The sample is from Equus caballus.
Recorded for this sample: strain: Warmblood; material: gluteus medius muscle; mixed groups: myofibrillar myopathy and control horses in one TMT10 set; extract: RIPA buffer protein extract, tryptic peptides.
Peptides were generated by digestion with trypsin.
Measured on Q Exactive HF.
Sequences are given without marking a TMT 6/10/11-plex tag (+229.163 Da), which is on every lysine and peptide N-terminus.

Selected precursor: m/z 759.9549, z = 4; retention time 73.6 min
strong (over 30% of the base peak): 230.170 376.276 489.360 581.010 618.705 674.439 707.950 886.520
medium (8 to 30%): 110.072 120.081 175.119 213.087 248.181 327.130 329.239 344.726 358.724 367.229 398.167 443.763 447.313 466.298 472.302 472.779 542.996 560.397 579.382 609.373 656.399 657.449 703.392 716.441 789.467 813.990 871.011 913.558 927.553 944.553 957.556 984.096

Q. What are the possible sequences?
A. HVLHLDIKPDNLLLAPDNALK 99%

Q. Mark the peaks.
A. 110.07 [immonium H], 213.09 [PD internal], 230.17 [cleaved tag], 327.13 [PDN internal], 358.72 [b4²⁺], 367.23 [b1], 376.28 [y1], 398.17 [APDN internal], 443.76 [y6²⁺], 466.30 [b2], 472.30 [b8³⁺], 472.78 [b6²⁺], 489.36 [y2], 543.00 [b10³⁺], 560.40 [y3], 579.38 [b3], 581.01 [b11³⁺], 618.71 [b12³⁺], 656.40 [b13³⁺], 674.44 [y4], 707.95 [b8²⁺], 716.44 [b4], 789.47 [y5], 813.99 [b10²⁺], 871.01 [b11²⁺], 886.52 [y6], 927.55 [b12²⁺], 944.55 [b6], 957.56 [y7], 984.10 [b13²⁺]

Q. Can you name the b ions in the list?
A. b1, b2, b3, b4, b6, b8, b10, b11, b12 and b13.

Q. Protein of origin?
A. non-specific serine/threonine protein kinase (SPEG, A0A3Q2LQW8), residues 3068 to 3088.

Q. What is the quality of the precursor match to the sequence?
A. Theoretical m/z 759.9599; mass error -6.6 ppm.